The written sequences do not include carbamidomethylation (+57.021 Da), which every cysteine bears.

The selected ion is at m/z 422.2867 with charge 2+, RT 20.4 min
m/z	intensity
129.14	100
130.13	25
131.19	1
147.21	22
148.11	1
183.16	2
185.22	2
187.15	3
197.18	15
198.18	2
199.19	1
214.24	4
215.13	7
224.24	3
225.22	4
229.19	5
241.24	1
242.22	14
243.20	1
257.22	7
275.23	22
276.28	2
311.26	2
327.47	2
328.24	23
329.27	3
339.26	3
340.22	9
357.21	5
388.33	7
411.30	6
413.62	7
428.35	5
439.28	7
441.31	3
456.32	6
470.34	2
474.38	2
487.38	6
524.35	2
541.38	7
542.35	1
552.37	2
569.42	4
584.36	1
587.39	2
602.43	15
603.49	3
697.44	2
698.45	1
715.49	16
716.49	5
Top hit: KLDVIKK 99%
Modified residues: none
Protein match: Luciferase-like oxidoreductase (MSMEI_3535, I7FMR4)
Protein positions: 211-217
Observed mass: 842.559 Da
Order not fixed by the main ion series: none
Peak identities:
129.14 → y1-H2O
147.21 → y1
214.24 → a2
224.24 → b2-H2O
225.22 → b2-NH3
242.22 → b2
257.22 → y2-H2O
275.23 → y2
339.26 → b3-H2O
340.22 → b3-NH3
357.21 → b3
388.33 → y3
428.35 → a4
439.28 → b4-NH3
456.32 → b4
487.38 → y4
541.38 → a5
569.42 → b5
602.43 → y5
603.49 → y5 iso1
715.49 → y6
716.49 → y6 iso1

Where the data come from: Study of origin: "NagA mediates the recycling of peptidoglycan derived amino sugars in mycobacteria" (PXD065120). Source organism: Mycolicibacterium smegmatis. The sample: material: whole cells; medium: Middlebrook 7H9; time: mid-exponential phase (OD600 0.8); genotype: wild type. Protein cleavage by trypsin. The experiment used Orbitrap Fusion as its mass spectrometer. Low-resolution MS/MS; allow 0.5 m/z on fragment masses.